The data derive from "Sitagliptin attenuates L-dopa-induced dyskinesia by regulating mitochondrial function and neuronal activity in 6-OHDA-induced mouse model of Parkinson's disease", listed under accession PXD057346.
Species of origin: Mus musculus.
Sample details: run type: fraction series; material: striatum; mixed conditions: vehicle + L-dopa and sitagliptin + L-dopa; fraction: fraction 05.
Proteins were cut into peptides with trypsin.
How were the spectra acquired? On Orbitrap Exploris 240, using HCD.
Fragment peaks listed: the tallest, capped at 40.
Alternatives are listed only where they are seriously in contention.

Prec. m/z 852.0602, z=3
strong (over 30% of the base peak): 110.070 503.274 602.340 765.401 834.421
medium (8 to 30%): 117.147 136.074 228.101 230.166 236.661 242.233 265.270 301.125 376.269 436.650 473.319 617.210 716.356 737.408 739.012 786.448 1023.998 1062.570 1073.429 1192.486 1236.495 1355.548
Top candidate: (+229.16)-SWVYSPLHYSARPASDGESDT
Chance of being right: 90%
PTMs: a TMT 6/10/11-plex tag on the N-terminus
Chemical formula: C110[13C]4H165N28[15N]O38
Precursor error: -15.1 ppm
Bonds covered: 7 of 20
Source protein: Phosphatidylinositol 4-phosphate 5-kinase type-1 gamma (Pip5k1c, O70161)
Protein positions: 641-661
Taxon: Mus musculus
Precursor neutral mass: 2553.159 Da
Peak assignments: 110.070: imm H; 136.074: imm Y; 230.166: cleaved tag; 301.125: internal HY; 503.274: b2; 602.340: b3; 716.356: b10-H2O++; 737.408: a4; 765.401: b4; 834.421: b5-H2O; 1023.998: b16++; 1062.570: b7; 1192.486: y12; 1355.548: y13